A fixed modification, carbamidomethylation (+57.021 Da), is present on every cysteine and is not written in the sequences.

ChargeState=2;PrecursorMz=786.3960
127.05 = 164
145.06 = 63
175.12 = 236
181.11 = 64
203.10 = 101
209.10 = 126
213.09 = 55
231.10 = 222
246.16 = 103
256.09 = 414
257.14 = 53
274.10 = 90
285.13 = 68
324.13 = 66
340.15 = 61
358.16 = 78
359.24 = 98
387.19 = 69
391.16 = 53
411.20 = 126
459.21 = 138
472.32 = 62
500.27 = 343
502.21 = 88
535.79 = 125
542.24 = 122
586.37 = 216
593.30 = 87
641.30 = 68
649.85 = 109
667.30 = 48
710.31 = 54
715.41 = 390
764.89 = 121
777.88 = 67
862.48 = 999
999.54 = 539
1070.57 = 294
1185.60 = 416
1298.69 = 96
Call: [+43.0058]-TELDAHFENLLAR
Posterior probability: 99%
Mods: carbamylation on the N-terminus
Molecular formula: C68H106N20O23
Calculated monoisotopic mass: 1570.7740 Da
Mass error: +2.2 ppm
Intensity explained: 83%
Bonds covered: 12 of 12
Protein: Endophilin-B2 (SH3GLB2, Q9NR46)
Taxon: Homo sapiens
Observed mass: 1570.777 Da
Order not shown by the fragments: none
Interpreted peaks: 175.12 y1, 246.16 y2, 359.24 y3, 472.32 y4, 586.37 y5, 715.41 y6, 862.48 y7, 999.54 y8, 500.27 y8 2+, 1070.57 y9, 535.79 y9 2+, 1185.60 y10, 593.30 y10 2+, 1298.69 y11, 649.85 y11 2+, 145.06 b1, 274.10 b2, 387.19 b3, 502.21 b4, 710.31 b6, 256.09 b2-H2O, 777.88 precursor-NH3 2+, 181.11 internal AH-CO, 209.10 internal AH, 257.14 internal HF-CO, 285.13 internal HF, 324.13 internal DAH, 340.15 internal ELD-H2O, 358.16 internal ELD, 391.16 internal FEN

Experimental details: Species: Homo sapiens. Experimental condition: clinical group: histologically normal; time: adult; material: CD4+ T cells; extract: basic reversed-phase peptide fractionation; method: basic reversed-phase fractionation, LTQ Orbitrap Elite; fraction: 11. Proteins were digested with trypsin. The technique used to fragment the peptides was HCD.